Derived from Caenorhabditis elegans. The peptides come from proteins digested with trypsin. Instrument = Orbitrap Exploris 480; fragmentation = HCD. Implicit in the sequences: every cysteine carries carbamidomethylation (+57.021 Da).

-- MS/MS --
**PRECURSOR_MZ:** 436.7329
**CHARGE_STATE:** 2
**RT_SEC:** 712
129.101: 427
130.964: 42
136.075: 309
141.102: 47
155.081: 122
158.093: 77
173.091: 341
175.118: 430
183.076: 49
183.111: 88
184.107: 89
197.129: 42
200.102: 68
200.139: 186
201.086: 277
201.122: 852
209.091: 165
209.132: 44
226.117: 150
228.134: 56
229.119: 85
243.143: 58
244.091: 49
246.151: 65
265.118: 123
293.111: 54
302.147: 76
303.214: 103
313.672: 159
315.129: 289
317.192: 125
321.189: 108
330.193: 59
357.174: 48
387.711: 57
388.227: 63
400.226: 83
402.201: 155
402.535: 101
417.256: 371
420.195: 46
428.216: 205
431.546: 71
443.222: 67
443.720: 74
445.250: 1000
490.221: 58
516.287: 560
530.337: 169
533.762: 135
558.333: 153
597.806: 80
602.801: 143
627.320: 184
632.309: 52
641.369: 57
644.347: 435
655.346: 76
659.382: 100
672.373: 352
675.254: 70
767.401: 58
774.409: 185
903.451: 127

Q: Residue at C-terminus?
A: Residue: arginine (R).

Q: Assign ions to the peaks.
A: 175.118: y1+ +R; 317.192: y3+ +AA; 445.250: y4+ +Q; 516.287: y5+ +A; 644.347: y6+ +Q; 229.119: b2+ +DL; 357.174: b3+ +Q; 428.216: b4+ +A; 627.320: b6+ +QA; 158.093: y1-NH3+; 201.122: a2+

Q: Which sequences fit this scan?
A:
1) DLQAQAAR 99%

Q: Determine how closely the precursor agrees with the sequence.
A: The calculated m/z equals 436.7329; accordingly, the error equals +0.1 ppm.

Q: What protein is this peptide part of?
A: Intermediate filament protein ifa-3 (ifa-3, Q21065), residues 257 to 264.

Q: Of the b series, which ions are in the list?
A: b2, b3, b4 and b6.